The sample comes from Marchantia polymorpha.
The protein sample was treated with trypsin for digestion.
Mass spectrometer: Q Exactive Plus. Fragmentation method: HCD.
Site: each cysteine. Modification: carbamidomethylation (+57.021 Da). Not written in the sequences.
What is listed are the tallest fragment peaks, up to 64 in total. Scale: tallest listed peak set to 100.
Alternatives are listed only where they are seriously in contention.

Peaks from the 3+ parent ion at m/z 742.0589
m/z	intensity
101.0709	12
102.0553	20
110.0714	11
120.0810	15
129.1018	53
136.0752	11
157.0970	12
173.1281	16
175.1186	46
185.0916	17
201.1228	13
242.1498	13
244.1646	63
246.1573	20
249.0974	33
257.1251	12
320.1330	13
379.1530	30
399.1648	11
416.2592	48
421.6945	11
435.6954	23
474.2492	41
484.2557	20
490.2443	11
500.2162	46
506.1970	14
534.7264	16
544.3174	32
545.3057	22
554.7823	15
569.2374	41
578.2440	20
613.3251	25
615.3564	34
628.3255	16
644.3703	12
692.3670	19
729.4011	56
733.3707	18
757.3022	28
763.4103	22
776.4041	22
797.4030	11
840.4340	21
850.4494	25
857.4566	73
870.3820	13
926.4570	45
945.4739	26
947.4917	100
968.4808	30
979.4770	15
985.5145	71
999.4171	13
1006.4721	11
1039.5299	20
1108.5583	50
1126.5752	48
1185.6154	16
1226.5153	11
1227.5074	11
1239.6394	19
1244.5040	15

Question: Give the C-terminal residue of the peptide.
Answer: Arginine, written R.

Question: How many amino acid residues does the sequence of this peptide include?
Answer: 21 residues.

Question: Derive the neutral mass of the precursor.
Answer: First m/z − 1.00728, then × 3: 2223.155 Da.

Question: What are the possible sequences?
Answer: KIGANEPSELSIQQNAQGLAR (0.99)

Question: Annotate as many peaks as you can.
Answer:
imm Q: 101.07
imm E: 102.06
int PS-CO: 157.10
int LS-CO: 173.13
y_1: 175.12
int PS: 185.09
int LS: 201.12
int IQ: 242.15
y_2: 246.16
int QQ: 257.13
y_4: 416.26
y_5: 544.32
b_11-H2O^2: 554.78
b_6: 613.33
y_6: 615.36
b_7-H2O: 692.37
y_7: 729.40
b_8: 797.40
y_8-NH3: 840.43
y_8: 857.46
b_9: 926.46
y_9-NH3: 968.48
y_9: 985.51
b_10: 1039.53
b_11-H2O: 1108.56
b_11: 1126.58
y_11: 1185.62
b_12: 1239.64

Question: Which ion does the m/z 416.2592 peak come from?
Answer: For m/z 416.2592, the assignment is y_4: the last 4 residues (GLAR), charge 1+.